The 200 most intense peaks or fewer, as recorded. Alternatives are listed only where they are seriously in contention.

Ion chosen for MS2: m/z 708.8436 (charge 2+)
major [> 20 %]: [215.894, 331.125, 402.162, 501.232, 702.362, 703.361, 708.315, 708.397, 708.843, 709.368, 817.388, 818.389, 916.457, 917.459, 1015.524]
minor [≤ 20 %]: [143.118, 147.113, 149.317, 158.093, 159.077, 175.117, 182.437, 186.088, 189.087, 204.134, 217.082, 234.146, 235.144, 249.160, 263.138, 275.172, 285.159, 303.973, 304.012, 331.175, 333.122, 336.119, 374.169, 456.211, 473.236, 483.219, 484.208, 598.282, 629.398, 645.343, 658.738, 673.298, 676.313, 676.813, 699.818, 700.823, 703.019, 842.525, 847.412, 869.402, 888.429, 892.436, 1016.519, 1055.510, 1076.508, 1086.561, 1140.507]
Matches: {"SENAVVDGPC[+57.0215]LAGK": 0.99}
Molecular formula: C58H97N17O22S
Monoisotopic mass: 1415.6715 Da
Intensity explained: 50%
Bond coverage: 11 of 13
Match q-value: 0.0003
Organism: Bos taurus
Ion assignments: 147.113 = y1; 158.093 = NA-28 internal; 186.088 = NA internal; 189.087 = a2; 204.134 = y2; 217.082 = b2; 275.172 = y3; 331.125 = b3; 374.169 = a4; 402.162 = b4; 473.236 = a5; 483.219 = b5-18; 484.208 = b5-17; 501.232 = b5; 645.343 = y6; 702.362 = y7; 703.361 = y7 13C; 708.843 = p(2+); 817.388 = y8; 818.389 = y8 13C; 869.402 = b9; 916.457 = y9; 917.459 = y9 13C; 1015.524 = y10; 1016.519 = y10 13C; 1086.561 = y11

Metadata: The sample was prepared from Bos taurus. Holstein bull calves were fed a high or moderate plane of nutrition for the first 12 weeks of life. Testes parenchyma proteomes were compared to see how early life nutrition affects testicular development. The sample: material: testes parenchyma. The digesting enzyme was trypsin. Fragmentation: HCD; instrument: Q Exactive.